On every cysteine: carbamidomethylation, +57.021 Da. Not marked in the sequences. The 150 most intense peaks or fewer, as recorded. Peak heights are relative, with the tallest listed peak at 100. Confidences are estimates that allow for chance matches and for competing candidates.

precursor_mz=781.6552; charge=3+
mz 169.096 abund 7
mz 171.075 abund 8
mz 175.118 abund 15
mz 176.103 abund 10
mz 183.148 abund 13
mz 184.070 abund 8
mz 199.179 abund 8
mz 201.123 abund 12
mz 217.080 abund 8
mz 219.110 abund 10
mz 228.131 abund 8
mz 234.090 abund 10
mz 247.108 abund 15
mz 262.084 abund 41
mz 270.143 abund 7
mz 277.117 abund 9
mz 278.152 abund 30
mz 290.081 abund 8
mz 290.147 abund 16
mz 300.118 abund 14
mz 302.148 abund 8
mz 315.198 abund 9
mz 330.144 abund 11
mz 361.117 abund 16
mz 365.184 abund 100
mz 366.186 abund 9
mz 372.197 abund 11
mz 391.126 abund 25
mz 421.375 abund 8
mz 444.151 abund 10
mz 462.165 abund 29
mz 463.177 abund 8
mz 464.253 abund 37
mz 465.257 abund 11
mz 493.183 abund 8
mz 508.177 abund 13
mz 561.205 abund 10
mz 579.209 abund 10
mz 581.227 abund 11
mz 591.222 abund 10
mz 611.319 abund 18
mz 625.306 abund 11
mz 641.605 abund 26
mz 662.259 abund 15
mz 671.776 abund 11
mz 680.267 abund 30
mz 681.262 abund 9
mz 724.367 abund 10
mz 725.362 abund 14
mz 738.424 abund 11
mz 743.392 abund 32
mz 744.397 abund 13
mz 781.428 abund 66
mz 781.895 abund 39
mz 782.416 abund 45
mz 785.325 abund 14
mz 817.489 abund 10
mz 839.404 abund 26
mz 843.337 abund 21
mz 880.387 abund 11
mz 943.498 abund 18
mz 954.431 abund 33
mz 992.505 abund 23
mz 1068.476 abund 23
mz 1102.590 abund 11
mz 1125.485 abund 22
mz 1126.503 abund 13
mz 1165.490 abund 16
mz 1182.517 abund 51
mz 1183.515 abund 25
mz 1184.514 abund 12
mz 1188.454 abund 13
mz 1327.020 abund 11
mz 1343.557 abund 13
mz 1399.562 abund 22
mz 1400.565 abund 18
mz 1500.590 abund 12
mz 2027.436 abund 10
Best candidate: TCEAFAYTGCGGNDNNFVSMK [high, 99%]
Modified residues: only the fixed ones
Elemental formula: C97H143N27O35S3
Error: +1.5 ppm
Intensity explained: 52%
Backbone bonds with an ion: 17 of 20
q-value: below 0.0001
Protein: Tissue factor pathway inhibitor (TFPI2, A0A8C0S961)
Protein positions: 180-200
Stretches of unproven order: T1-C2, F5-A6, M20-K21
Assignments: {"278.152": "y2", "365.184": "y3", "464.253": "y4", "611.319": "y5", "725.362": "y6", "839.404": "y7", "954.431": "y8", "1068.476": "y9", "1125.485": "y10", "1182.517": "y11", "671.776": "y12^2+", "1399.562": "y13", "262.084": "b2", "391.126": "b3", "462.165": "b4", "680.267": "b6", "843.337": "b7", "1165.490": "y11-NH3", "444.151": "b4-H2O", "591.222": "b5-H2O", "662.259": "b6-H2O", "234.090": "a2", "219.110": "internal AF", "290.081": "internal CE", "290.147": "internal AFA", "361.117": "internal CEA", "366.186": "y3 isotope", "465.257": "y4 isotope", "1183.515": "y11 isotope", "1184.514": "y11 2nd isotope", "1400.565": "y13 isotope"}

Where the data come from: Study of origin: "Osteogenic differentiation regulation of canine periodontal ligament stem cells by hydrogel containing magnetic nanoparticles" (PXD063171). The sample is from Canis lupus lupus. Proteins were subjected to digestion with trypsin. The mass spectrometer used for acquisition was Q Exactive.